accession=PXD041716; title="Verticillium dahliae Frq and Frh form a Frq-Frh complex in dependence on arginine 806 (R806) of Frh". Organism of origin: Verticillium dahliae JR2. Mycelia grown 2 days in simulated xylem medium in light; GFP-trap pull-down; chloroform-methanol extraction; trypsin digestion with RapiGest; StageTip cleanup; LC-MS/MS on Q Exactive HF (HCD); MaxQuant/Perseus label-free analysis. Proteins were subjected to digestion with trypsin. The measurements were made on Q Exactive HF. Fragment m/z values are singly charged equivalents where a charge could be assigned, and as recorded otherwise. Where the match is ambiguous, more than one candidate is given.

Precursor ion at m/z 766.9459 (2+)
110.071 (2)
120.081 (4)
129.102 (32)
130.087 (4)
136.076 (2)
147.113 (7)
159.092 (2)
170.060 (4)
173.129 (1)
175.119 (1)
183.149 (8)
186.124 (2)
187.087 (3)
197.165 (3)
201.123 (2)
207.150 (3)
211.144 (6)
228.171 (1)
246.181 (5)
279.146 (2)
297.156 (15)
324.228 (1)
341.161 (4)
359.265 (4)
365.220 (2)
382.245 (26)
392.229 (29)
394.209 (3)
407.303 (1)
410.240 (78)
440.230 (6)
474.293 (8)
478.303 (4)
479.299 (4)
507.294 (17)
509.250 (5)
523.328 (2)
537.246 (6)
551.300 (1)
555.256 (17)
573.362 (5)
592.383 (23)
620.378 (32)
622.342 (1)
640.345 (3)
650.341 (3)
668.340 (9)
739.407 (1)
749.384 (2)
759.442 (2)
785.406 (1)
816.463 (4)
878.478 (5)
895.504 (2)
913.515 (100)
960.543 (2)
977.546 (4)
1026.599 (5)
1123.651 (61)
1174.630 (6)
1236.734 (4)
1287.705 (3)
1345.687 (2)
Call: [-17.0265]-QGKLPIPGWVDIVK
Probability correct: 0.99
Competing matches: none in contention
Modifications: cyclisation to pyroglutamate on the N-terminus
Theoretical neutral mass: 1531.8763 Da
Intensity explained: 89%
Species: Verticillium dahliae
Measured neutral mass: 1531.877 Da
Order not fixed by the main ion series: Q1-K3
Explained peaks:
147.113  y1
246.181  y2
359.265  y3
474.293  y4
573.362  y5
759.442  y6
816.463  y7
913.515  y8
1026.599  y9
1123.651  y10
1236.734  y11
297.156  b3
410.240  b4
507.294  b5
620.378  b6
1174.630  b11
1287.705  b12
129.102  y1-H2O
130.087  y1-NH3
228.171  y2-H2O
895.504  y8-H2O
279.146  b3-H2O
392.229  b4-H2O
382.245  a4
479.299  a5
592.383  a6
183.149  internal LP-CO
186.124  internal GK
211.144  internal LP
324.228  internal LPI
341.161  internal PGW
365.220  internal PIPG
440.230  internal PGWV
551.300  internal PIPGW
555.256  internal PGWVD
668.340  internal PGWVDI
159.092  imm. W